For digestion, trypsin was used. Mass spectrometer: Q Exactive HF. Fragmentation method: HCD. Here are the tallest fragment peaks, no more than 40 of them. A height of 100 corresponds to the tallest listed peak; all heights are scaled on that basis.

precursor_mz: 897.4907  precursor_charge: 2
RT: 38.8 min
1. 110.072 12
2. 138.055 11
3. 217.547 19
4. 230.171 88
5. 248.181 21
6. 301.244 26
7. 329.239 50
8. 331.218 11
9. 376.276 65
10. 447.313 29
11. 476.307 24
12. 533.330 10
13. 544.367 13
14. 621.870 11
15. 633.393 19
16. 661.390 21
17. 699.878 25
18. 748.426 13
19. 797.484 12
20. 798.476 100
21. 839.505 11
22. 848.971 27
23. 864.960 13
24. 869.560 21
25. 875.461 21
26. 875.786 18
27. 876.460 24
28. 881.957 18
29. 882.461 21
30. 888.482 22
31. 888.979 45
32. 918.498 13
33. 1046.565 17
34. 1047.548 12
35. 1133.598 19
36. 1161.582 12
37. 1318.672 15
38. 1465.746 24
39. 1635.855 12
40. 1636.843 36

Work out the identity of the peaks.
ion	m/z
y1	376.276
y2	447.313
y3	633.393
y6	918.498
y8	1046.565
y9	1133.598
y11	1318.672
y12	1465.746
b1	329.239
b2	476.307
b3	533.330
b4	661.390
b5	748.426
b9	1047.548
b10	1161.582
a1	301.244
prec-H2O²⁺	888.482
prec-NH3²⁺	888.979
cleaved tag	230.171

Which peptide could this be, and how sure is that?
1) [+229.1629]-VFGQSGAGNNWAK[+229.1629]: 99%

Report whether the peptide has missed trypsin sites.
Zero.